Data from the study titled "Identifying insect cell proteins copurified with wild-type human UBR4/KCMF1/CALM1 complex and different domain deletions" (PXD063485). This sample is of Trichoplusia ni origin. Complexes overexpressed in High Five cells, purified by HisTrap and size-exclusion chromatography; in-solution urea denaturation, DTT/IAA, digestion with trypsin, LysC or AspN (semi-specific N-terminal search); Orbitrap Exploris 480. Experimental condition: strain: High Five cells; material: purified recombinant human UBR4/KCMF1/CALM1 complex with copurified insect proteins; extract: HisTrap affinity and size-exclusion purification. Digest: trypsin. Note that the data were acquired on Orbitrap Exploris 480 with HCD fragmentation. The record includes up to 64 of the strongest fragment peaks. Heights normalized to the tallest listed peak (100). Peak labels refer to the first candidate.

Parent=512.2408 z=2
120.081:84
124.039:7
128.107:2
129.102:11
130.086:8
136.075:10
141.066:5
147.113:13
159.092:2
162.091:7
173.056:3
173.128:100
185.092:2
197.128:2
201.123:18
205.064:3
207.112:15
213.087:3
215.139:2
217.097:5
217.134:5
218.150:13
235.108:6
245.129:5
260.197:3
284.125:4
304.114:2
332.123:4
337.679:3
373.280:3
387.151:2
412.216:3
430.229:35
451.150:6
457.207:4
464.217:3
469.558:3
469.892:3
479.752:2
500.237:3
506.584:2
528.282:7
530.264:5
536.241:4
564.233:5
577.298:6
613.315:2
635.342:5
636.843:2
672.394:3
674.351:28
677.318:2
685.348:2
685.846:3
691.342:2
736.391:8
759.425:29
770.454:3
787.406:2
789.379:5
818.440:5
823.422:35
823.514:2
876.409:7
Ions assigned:
147.113	y1
218.150	y2
430.229	y4
577.298	y5
674.351	y6
337.679	y6^2
789.379	y7
876.409	y8
235.108	b2
129.102	y1-18
130.086	y1-17
201.123	y2-17
412.216	y4-18
217.097	b2-18
332.123	b3-18
207.112	a2
185.092	int. DP-28
213.087	int. DP
217.134	int. PF-28
245.129	int. PF
284.125	int. PDA
457.207	int. DPFP
120.081	imm F
Best candidate: FSDPFPDAK
Estimated probability: 0.99
Calculated mass: 1022.4709 Da
Explained intensity: 48%
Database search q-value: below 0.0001
Protein: Ataxin-10 (LOC113491816, A0A7E5V937)
Species: Trichoplusia ni
Measured neutral mass: 1022.467 Da
Order not fixed by the main ion series: P6-D7